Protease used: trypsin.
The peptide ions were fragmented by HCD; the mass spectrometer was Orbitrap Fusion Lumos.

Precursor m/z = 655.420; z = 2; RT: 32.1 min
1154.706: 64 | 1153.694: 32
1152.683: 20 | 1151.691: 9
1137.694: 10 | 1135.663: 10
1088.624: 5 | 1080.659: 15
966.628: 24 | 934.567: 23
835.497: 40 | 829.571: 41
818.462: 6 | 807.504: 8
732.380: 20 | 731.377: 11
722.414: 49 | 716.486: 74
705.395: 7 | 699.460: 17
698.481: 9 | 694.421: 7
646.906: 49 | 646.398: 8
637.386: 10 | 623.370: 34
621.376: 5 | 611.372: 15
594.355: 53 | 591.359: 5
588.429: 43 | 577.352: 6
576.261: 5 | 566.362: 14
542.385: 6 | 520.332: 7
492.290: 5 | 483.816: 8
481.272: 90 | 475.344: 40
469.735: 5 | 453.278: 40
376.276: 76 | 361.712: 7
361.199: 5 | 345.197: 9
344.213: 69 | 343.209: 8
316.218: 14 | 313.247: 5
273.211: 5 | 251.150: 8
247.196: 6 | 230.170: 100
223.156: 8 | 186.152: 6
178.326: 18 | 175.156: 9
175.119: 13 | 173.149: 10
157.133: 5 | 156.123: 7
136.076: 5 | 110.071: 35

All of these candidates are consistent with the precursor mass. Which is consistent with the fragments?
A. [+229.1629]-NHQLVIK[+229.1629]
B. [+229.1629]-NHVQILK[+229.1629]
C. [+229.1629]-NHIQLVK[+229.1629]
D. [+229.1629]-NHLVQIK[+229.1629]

C
b and y ion matches: 10 for A, 7 for B, 14 for C and 9 for D.

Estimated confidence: confident
Assignments: imm(H) = 110.071, int. HI-CO = 223.156, whole tag = 230.170, int. HI = 251.150, a1 = 316.218, b1 = 344.213, b4(2+) = 361.712, y1 = 376.276, a2 = 453.278, y2 = 475.344, b2 = 481.272, y6(2+) = 483.816, int. HIQL = 492.290, a3 = 566.362, y3 = 588.429, b3 = 594.355, p-NH3(2+) = 646.906, a4 = 694.421, y4-H2O = 698.481, y4-NH3 = 699.460, b4-NH3 = 705.395, y4 = 716.486, b4 = 722.414, a5 = 807.504, y5 = 829.571, b5 = 835.497, b6 = 934.567, y6 = 966.628